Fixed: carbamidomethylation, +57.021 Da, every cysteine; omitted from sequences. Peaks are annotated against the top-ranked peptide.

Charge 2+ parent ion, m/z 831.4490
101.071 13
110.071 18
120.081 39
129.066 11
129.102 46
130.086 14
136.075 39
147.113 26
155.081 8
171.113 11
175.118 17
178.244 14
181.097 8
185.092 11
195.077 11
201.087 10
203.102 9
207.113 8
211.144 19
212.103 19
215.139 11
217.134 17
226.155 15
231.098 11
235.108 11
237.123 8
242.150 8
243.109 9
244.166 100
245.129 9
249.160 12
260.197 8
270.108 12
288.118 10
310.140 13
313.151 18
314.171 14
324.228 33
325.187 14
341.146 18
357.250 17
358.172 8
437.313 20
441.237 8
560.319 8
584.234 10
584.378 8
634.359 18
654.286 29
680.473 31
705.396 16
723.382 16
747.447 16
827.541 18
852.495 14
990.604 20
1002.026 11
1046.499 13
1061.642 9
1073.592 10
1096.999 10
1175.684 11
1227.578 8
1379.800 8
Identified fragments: 101.071 is Imm-Q, 120.081 is Imm-F, 129.066 is int. GA, 129.102 is y1-H2O, 130.086 is y1-NH3, 136.075 is Imm-Y, 147.113 is y1, 203.102 is a2, 207.113 is int. AY-CO, 211.144 is int. PL, 217.134 is int. FP-CO, 226.155 is y2-H2O, 231.098 is b2, 235.108 is int. AY, 243.109 is int. QN, 244.166 is y2, 245.129 is int. FP, 270.108 is b3-H2O, 288.118 is b3, 324.228 is int. PLL, 341.146 is b4-H2O, 357.250 is y3, 358.172 is int. TGAQ, 437.313 is int. PLLI, 584.234 is b6-NH3, 654.286 is b7-H2O, 680.473 is y6, 827.541 is y7, 990.604 is y8, 1061.642 is y9, 1175.684 is y10
Best candidate: ETGAQNAYFPLLIPK
Confidence: 99%
Modifications: none | Explained intensity: 62% | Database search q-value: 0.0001 | Source protein: Proline--tRNA ligase (proS, A0A2M8M3A4) | Protein positions: 61-75 | Neutral mass: 1660.883 Da | Order taken from the database: E1-T2, A4-Q5, P10-L12

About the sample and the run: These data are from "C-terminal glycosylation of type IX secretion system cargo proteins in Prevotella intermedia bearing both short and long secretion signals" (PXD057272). Sampled organism(s): Prevotella intermedia ATCC 25611 = DSM 20706. The study characterises C-terminal glycosylation and signal cleavage of type IX secretion system cargo proteins in Prevotella intermedia, which carry short or long C-terminal signal domains. Membrane and outer membrane vesicle fractions were partially deglycosylated, separated by SDS-PAGE into gel segments and analysed by LC-MS/MS; culture fluid proteins below 10 kDa were analysed to locate cleavage sites. For digestion, trypsin was used. The instrument in this experiment was Orbitrap Fusion Lumos.